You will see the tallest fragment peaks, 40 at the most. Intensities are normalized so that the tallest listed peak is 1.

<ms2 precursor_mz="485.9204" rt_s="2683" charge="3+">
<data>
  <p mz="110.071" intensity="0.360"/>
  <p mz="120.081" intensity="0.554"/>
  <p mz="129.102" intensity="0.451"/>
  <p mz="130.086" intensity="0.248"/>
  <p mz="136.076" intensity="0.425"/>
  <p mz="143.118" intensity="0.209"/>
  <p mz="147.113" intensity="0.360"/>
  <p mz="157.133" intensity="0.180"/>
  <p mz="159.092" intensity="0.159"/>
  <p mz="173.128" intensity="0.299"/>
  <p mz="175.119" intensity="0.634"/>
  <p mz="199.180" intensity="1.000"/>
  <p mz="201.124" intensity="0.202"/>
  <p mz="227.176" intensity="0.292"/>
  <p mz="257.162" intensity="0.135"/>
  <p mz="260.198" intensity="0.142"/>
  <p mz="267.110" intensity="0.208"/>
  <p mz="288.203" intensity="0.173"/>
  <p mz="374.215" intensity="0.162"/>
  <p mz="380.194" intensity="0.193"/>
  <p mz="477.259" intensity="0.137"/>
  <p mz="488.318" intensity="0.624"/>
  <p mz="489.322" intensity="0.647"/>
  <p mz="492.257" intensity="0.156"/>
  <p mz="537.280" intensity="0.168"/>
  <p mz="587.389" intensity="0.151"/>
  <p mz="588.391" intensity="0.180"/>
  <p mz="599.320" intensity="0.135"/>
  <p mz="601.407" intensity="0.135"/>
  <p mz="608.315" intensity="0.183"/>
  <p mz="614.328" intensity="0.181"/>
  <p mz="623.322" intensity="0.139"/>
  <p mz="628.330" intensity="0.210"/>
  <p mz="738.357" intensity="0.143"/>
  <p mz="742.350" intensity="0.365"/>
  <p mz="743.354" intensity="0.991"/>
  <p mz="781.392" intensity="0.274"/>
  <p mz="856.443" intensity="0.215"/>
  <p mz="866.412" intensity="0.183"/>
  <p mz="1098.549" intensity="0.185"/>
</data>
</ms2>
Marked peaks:
147.113,y1
599.320,y5
492.257,y9^2
1098.549,y10
227.176,b2
129.102,y1-H2O
130.086,y1-NH3
199.180,a2
110.071,imm H
Possible sequences:
1. IIMDEAALHLSDK - good, 90%
PTMs: none | Elemental formula: C63H106N16O21S | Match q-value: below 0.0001 | Protein match: Autophagy-related protein 2 homolog B (Atg2b, Q80XK6) | Location: 1281-1293 | Observed mass: 1454.739 Da

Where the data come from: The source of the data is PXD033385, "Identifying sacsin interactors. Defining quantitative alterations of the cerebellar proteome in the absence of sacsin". Species listed for the study: Homo sapiens and Mus musculus. Protease: trypsin. Fragmentation by HCD.